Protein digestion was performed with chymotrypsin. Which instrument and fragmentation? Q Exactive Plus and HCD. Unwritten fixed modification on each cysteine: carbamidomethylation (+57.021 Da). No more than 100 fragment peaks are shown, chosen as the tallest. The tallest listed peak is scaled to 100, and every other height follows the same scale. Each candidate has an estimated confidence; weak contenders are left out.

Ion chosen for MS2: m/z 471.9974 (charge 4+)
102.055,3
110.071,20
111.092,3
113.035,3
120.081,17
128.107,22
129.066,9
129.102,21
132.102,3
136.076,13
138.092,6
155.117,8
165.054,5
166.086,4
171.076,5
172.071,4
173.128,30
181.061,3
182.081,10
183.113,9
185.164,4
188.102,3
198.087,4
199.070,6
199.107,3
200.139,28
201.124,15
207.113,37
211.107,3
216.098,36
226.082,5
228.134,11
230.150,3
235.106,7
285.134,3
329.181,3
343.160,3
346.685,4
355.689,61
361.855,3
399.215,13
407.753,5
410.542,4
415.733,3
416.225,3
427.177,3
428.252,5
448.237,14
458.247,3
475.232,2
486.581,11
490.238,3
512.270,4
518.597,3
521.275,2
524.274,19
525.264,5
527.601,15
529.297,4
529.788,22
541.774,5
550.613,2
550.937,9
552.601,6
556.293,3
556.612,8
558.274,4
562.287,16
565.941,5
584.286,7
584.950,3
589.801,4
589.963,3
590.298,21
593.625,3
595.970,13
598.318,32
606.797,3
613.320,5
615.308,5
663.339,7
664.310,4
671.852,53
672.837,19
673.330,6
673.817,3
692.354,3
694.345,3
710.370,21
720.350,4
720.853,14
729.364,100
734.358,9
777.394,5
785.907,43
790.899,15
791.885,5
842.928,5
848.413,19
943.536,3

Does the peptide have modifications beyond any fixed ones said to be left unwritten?
No, none.

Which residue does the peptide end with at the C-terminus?
It is leucine or isoleucine (L/I).

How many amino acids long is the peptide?
Residues: 15.

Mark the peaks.
m/z 132.102: y1 +L
m/z 407.753: y6(2+)
m/z 943.536: y7 +E
m/z 529.788: y8(2+) +D
m/z 598.318: y9(2+) +H
m/z 399.215: y9(3+)
m/z 671.852: y10(2+) +F
m/z 448.237: y10(3+)
m/z 729.364: y11(2+) +D
m/z 486.581: y11(3+)
m/z 785.907: y12(2+) +L
m/z 524.274: y12(3+)
m/z 842.928: y13(2+) +N
m/z 562.287: y13(3+)
m/z 595.970: y14(3+) +T
m/z 201.124: b2 +VT
m/z 428.252: b4 +NL
m/z 664.310: b11(2+)
m/z 228.134: y2-H2O
m/z 521.275: y8-NH3(2+)
m/z 589.801: y9-NH3(2+)
m/z 663.339: y10-NH3(2+)
m/z 720.853: y11-NH3(2+)
m/z 777.394: y12-NH3(2+)
m/z 183.113: b2-H2O
m/z 525.264: b5-H2O
m/z 173.128: a2
m/z 188.102: internal-TN-CO
m/z 198.087: internal-TN-H2O
m/z 216.098: internal-TN
m/z 285.134: internal-FH
m/z 329.181: internal-TNL
m/z 343.160: internal-NLD
m/z 102.055: imm. E
m/z 110.071: imm. H
m/z 120.081: imm. F

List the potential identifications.
VTNLDFHDEQKRRNL (confident)

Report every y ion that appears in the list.
y1, y6, y7, y8, y9, y10, y11, y12, y13 and y14.

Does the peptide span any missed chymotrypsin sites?
missed=2; after L4 and F6.